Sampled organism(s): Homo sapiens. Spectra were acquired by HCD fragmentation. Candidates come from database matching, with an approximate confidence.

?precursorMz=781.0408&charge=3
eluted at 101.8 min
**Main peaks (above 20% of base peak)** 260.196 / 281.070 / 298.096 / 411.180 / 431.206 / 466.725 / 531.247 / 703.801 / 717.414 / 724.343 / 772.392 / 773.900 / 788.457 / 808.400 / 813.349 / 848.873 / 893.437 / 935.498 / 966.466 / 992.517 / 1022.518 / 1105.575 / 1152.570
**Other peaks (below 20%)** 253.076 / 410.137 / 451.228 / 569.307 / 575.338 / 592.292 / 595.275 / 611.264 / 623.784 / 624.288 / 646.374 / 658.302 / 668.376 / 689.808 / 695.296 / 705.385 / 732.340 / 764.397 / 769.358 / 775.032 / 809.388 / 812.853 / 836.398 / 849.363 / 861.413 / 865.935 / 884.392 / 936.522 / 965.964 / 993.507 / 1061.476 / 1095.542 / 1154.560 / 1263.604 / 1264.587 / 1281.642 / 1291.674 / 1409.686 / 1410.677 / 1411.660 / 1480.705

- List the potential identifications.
  C(cam)HLAELHAEQGC(cam)FAAASEVLK [very strong]

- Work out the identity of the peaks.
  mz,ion
260.196,y2
298.096,b2
411.180,b3
431.206,b7 2+
451.228,int HLAE
466.725,b8 2+
531.247,b9 2+
575.338,y5
595.275,b10 2+
611.264,b5
623.784,b11 2+
624.288,b11 2+ isotope
646.374,y6
695.296,b12-NH3 2+
703.801,b12 2+
717.414,y7
724.343,b6
732.340,y14-NH3 2+
775.032,p-H2O 3+
788.457,y8
809.388,y15 2+
812.853,b14 2+
813.349,b14 2+ isotope
861.413,b7
865.935,y16 2+
965.964,y18 2+
966.466,y18 2+ isotope
1022.518,y19 2+
1061.476,b9
1095.542,y10
1152.570,y11
1263.604,y12-NH3
1409.686,y13
1480.705,y14

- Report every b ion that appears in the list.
  b2, b3, b5, b6, b7, b8, b9, b10, b11, b12 and b14.